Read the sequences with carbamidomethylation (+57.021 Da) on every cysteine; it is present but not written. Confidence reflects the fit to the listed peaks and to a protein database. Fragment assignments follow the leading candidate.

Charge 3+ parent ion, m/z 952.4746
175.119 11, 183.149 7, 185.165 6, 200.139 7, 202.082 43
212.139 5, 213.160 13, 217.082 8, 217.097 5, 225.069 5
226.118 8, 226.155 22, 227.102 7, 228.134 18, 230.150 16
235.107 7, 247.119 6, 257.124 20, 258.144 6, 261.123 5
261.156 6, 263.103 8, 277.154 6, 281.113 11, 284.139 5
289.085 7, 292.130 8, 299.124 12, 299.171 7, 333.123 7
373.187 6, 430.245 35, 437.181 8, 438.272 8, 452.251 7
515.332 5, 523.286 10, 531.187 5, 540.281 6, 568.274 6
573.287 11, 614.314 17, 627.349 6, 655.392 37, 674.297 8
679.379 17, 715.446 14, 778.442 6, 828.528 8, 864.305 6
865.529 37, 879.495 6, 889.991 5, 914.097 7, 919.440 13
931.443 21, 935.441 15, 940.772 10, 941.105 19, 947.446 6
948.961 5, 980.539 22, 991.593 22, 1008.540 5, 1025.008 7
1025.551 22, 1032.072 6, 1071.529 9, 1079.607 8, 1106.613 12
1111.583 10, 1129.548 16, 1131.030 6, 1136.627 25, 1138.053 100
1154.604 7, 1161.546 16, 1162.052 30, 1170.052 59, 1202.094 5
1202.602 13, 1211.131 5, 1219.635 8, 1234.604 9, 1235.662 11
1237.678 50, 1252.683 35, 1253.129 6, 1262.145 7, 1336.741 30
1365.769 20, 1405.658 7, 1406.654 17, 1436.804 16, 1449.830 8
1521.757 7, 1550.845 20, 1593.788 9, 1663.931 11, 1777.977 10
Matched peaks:
- b3, 202.082
- int LNA, 299.171
- b4, 333.123
- y3, 430.245
- b6-H2O, 531.187
- y5, 655.392
- b9, 864.305
- y7, 865.529
- y8-NH3, 1008.540
- y8, 1025.551
- y18 2+, 1032.072
- y10-NH3, 1235.662
- y10, 1252.683
- y22 2+, 1262.145
- y11, 1365.769
- y12, 1436.804
- y13, 1550.845
- y14, 1663.931
- y15, 1777.977
Candidate: SGGMSEEDATLNLNAINLCPLPKPWK
Certainty: firm, 99%
Other contenders: -
Mods: only the fixed ones
Monoisotopic mass: 2854.3994 Da
Error: +0.9 ppm
Intensity explained: 25%
Bond coverage: 14 of 25
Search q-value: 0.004
Source protein: Fructose-bisphosphate aldolase B (ALDOB, P05062)
Position in protein: 272-297
Protein's organism: Homo sapiens
Neutral mass: 2854.402 Da
Termini: one end was not made by the enzyme
Order not fixed by the main ion series: S1-G3, S5-D8, T10-L11, N17-L18, P20-L21, P22-K23, P24-K26

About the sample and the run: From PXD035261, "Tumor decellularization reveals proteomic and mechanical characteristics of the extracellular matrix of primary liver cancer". Taxon: Homo sapiens. Proteins were digested with trypsin. Measured on Orbitrap Fusion Lumos (HCD).